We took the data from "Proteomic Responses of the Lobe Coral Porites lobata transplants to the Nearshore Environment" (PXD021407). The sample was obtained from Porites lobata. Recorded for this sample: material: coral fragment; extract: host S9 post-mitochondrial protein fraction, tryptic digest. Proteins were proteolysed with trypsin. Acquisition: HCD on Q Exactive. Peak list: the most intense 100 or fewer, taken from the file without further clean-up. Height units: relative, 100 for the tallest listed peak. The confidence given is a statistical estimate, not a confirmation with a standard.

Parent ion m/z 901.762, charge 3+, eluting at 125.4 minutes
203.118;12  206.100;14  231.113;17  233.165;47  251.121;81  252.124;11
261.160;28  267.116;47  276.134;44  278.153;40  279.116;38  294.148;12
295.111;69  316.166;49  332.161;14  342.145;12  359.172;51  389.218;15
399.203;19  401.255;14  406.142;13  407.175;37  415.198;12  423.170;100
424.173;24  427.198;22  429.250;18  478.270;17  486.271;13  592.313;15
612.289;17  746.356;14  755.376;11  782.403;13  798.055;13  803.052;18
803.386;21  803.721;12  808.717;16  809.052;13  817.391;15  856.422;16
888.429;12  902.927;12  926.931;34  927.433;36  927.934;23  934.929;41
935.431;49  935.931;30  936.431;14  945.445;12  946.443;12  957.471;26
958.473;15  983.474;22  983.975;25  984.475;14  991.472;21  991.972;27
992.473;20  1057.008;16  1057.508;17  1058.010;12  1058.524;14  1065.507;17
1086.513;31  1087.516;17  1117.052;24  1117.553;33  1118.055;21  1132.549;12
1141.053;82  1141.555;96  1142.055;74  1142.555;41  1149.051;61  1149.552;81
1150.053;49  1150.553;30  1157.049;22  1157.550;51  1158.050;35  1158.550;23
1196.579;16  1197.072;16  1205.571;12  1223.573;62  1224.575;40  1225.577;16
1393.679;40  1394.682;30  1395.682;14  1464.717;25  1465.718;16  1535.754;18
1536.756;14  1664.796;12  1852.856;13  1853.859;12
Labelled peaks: [(231.113, "b2-64"), (233.165, "internal-FL-28"), (261.160, "internal-FL"), (267.116, "a2"), (276.134, "internal-FQ"), (278.153, "y2"), (295.111, "b2"), (316.166, "internal-PAF"), (332.161, "internal-SIM"), (359.172, "b3-64"), (389.218, "internal-AFLG"), (406.142, "b3-17"), (423.170, "b3"), (424.173, "b3 13C"), (429.250, "internal-PAFL"), (478.270, "y4"), (486.271, "internal-PAFLG"), (592.313, "y5"), (612.289, "y10^2"), (755.376, "y6"), (803.721, "y22^3"), (856.422, "y7"), (926.931, "y17^2"), (927.433, "y17^2 13C"), (927.934, "y17^2 13C2"), (957.471, "y8"), (958.473, "y8 13C"), (983.474, "y18^2"), (983.975, "y18^2 13C"), (984.475, "y18^2 13C2"), (1057.008, "y19^2"), (1057.508, "y19^2 13C"), (1058.010, "y19^2 13C2"), (1086.513, "y9"), (1087.516, "y9 13C"), (1141.053, "y21^2"), (1141.555, "y21^2 13C"), (1142.055, "y21^2 13C2"), (1142.555, "y21^2 13C3"), (1196.579, "y22-17^2"), (1197.072, "y22-17^2 13C"), (1205.571, "y10-18"), (1223.573, "y10"), (1224.575, "y10 13C"), (1225.577, "y10 13C2"), (1393.679, "y12"), (1394.682, "y12 13C"), (1395.682, "y12 13C2"), (1464.717, "y13"), (1465.718, "y13 13C"), (1535.754, "y14"), (1536.756, "y14 13C"), (1664.796, "y15"), (1852.856, "y17"), (1853.859, "y17 13C")]
Candidate sequences:
#1 M[+15.9949]FQPAFLGMEAAGIHETTYNSIMK - 90%
#2 MFQP[+15.9949]AFLGMEAAGIHETTYNSIMK - 5%
Elemental formula: C120H183N29O36S3; Calculated monoisotopic mass: 2702.2543 Da; Backbone bonds with an ion: 17 of 23; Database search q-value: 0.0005; Neutral mass: 2702.264 Da; Order taken from the database: M1-F2, P4-A5, G8-M9, G13-I14, S21-I22, M23-K24